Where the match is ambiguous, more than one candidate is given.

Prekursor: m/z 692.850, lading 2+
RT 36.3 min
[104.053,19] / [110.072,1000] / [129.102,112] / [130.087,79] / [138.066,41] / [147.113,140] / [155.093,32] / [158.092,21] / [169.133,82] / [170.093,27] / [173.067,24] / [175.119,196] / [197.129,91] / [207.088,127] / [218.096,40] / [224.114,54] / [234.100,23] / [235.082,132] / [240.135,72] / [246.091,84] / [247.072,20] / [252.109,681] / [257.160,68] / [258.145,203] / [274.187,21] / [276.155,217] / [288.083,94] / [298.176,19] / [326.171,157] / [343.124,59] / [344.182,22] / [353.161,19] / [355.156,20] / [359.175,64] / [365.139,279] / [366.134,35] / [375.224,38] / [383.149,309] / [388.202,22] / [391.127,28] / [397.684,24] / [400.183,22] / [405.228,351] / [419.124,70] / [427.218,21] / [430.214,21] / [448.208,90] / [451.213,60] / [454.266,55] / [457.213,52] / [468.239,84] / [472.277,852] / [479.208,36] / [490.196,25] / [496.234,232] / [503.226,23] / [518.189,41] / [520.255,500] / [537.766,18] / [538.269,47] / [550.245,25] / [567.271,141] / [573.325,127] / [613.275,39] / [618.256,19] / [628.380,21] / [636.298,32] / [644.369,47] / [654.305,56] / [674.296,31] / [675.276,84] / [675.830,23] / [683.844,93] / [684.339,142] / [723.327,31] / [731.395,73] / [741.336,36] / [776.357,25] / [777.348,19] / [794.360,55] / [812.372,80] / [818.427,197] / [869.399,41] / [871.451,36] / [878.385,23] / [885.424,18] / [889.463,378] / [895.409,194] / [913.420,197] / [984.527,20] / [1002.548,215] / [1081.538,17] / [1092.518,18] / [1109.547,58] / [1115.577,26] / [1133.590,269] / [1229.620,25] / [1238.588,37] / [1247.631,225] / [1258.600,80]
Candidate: HNMIASSATPVEK, 99%
Formula: C58H97N17O20S | Calculated monoisotopic mass: 1383.6816 Da | Intensity explained: 76% | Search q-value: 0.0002 | Observed mass: 1383.685 Da | Residues the ladder does not order: none
Marked peaks:
* 147.113 = y1
* 276.155 = y2
* 375.224 = y3
* 472.277 = y4
* 573.325 = y5
* 731.395 = y7
* 818.427 = y8
* 889.463 = y9
* 1002.548 = y10
* 1133.590 = y11
* 1247.631 = y12
* 252.109 = b2
* 383.149 = b3
* 496.234 = b4
* 567.271 = b5
* 654.305 = b6
* 741.336 = b7
* 812.372 = b8
* 913.420 = b9
* 457.213 = b9(2+)
* 1109.547 = b11
* 1238.588 = b12
* 129.102 = y1-18
* 130.087 = y1-17
* 258.145 = y2-18
* 454.266 = y4-18
* 871.451 = y9-18
* 1115.577 = y11-18
* 1229.620 = y12-18
* 234.100 = b2-18
* 235.082 = b2-17
* 365.139 = b3-18
* 479.208 = b4-17
* 550.245 = b5-17
* 636.298 = b6-18
* 723.327 = b7-18
* 794.360 = b8-18
* 397.684 = b8-18(2+)
* 895.409 = b9-18
* 448.208 = b9-18(2+)
* 1092.518 = b11-17
* 224.114 = a2
* 355.156 = a3
* 468.239 = a4
* 885.424 = a9
* 683.844 = parent-18(2+)
* 684.339 = parent-17(2+)
* 169.133 = internal PV-28
* 197.129 = internal PV
* 218.096 = internal NM-28
* 246.091 = internal NM
* 298.176 = internal TPV
* 326.171 = internal PVE
* 359.175 = internal NMI
* 427.218 = internal TPVE
* 430.214 = internal NMIA
* 104.053 = M immonium
* 110.072 = H immonium

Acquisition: The sample was obtained from Segatella baroniae B14. Recorded for this sample: strain: B14; material: cells; medium: M2-B. The peptides result from digestion with trypsin. These are HCD spectra acquired on Q Exactive HF.